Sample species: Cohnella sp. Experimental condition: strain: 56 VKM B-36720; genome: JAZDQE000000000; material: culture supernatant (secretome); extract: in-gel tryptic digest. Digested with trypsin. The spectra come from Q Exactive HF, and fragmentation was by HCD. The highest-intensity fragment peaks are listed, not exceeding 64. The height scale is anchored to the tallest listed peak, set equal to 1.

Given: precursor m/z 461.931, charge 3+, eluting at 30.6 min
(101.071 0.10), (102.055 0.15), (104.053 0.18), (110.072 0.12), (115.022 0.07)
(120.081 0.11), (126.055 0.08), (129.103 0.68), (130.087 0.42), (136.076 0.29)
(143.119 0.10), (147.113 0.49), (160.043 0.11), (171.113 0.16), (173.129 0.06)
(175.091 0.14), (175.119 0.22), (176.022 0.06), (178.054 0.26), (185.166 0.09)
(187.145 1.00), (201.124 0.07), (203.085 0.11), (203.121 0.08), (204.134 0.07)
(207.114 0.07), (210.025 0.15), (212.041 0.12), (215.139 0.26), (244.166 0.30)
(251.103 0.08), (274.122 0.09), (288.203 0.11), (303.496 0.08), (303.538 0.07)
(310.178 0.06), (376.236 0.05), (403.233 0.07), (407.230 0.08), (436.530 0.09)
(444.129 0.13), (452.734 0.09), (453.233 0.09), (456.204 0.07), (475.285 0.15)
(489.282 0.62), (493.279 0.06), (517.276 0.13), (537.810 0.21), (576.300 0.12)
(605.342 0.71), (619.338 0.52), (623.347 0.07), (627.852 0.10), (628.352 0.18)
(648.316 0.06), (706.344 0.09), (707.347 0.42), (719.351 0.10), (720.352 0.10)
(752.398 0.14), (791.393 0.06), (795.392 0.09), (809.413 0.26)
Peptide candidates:
#1 IREVRPPEPYK [very strong, 98%]
Modifications: none
Chemical formula: C63H102N18O17
Share of listed intensity explained: 32%
Bonds covered: 5 of 10
Peak identities: E immonium = 102.06, y1-H2O = 129.10, y1-NH3 = 130.09, Y immonium = 136.08, y1 = 147.11, y2 = 310.18, b6 2+ = 376.24, y3 = 407.23, b8 2+ = 489.28, y8 2+ = 493.28, b9 2+ = 537.81, b10 2+ = 619.34